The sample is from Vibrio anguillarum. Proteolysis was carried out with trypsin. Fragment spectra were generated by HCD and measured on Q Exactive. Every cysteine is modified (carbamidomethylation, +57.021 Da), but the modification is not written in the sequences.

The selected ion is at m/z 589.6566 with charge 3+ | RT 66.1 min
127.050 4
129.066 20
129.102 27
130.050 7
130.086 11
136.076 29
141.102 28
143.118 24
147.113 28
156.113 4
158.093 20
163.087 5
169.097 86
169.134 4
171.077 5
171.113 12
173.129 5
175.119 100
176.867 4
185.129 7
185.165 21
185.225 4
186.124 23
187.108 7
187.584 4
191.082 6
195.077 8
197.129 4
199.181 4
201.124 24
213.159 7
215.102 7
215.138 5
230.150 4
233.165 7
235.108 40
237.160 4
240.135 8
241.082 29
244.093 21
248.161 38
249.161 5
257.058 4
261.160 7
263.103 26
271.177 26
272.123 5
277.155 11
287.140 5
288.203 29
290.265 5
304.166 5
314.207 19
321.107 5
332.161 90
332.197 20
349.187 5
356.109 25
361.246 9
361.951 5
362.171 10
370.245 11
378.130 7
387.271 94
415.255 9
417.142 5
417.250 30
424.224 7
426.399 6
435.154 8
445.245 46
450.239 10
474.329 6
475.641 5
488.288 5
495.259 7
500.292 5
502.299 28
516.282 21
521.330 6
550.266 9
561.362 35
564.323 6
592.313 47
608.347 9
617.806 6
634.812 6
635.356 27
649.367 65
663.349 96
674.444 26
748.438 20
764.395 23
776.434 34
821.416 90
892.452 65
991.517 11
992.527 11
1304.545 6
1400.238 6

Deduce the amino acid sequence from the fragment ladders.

With m/z 589.6566 and charge 3+, the precursor has a neutral mass of 1765.948 Da.

y ions read from the C-terminal end; the starting point is water plus a proton (19.018):
y1 175.119: +156.101 = R
y2 288.203: +113.084 = L/I
y3 387.271: +99.068 = V
y4 502.299: +115.028 = D
y5 649.367: +147.068 = F
y6 764.395: +115.028 = D
y7 821.416: +57.021 = G
y8 892.452: +71.036 = A
y9 991.517: +99.065 = V
Difference between MH+ and the last y ion: 775.44 = a gap, left open

b series (read from the N-terminus; start 1.007, a proton):
b2 169.097: +168.090 = perhaps A + P (order unknown)
b3 332.161: +163.064 = Y
b4 445.245: +113.084 = L/I
b5 592.313: +147.068 = F
b6 663.349: +71.036 = A
b7 776.434: +113.085 = L/I

Partial sequence: [168.090 Da]YLFALVAGDFDVLR. L is written for L/I.

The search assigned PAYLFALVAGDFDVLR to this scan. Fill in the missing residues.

The gap of 168.090 is PA, calculated 168.090.
Peptide mass: 1765.940 Da (calculated).

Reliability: firm
Peak identities: 129.066 internal AG, 136.076 immonium Y, 141.102 a2, 143.118 internal VA-CO, 158.093 y1-NH3, 169.097 b2, 171.113 internal VA, 175.119 y1, 185.129 internal AL, 185.165 internal LV-CO, 187.108 internal DV-CO, 213.159 internal LV, 215.102 internal DV, 233.165 internal LF-CO, 235.108 internal AY, 244.093 internal AGD, 249.161 internal YL-CO, 261.160 internal LF, 263.103 internal DF, 271.177 y2-NH3, 277.155 internal YL, 288.203 y2, 304.166 a3, 332.161 b3, 332.197 internal LFA, 362.171 internal FDV, 370.245 y3-NH3, 378.130 internal DFD, 387.271 y3, 417.250 a4, 424.224 internal YLF, 435.154 internal GDFD, 445.245 b4, 495.259 internal AYLF, 502.299 y4, 592.313 b5, 635.356 a6, 649.367 y5, 663.349 b6, 748.438 a7, 764.395 y6, 776.434 b7, 821.416 y7, 892.452 y8, 991.517 y9, 992.527 y9 M+1